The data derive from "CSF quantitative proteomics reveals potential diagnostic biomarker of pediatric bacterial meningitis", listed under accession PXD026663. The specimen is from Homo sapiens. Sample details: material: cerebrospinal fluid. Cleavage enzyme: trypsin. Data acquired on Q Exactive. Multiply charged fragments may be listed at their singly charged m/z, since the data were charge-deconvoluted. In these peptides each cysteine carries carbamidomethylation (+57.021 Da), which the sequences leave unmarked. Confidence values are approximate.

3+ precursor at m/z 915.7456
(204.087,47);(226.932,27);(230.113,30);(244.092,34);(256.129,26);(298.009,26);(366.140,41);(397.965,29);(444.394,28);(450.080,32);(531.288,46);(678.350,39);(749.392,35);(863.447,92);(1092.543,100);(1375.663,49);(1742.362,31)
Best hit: GEDSSEEKHLEEPGETQNAFLNER
Confidence: 0.90
Mods: none; Molecular formula: C113H173N33O47; Monoisotopic mass: 2744.2162 Da; Precursor error: -0.4 ppm; Explained intensity: 60%; Cleavages seen: 6 of 23; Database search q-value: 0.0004; Protein: Secretogranin-1 (CHGB, P05060); Protein positions: 179-202; Species: Homo sapiens; Order not shown by the fragments: G1-E12, P13-E15, T16-Q17, L21-R24
Fragment matches: 230.113 internal TQ, 244.092 internal NE, 531.288 y4, 678.350 y5, 749.392 y6, 863.447 y7, 1092.543 y9, 1375.663 y12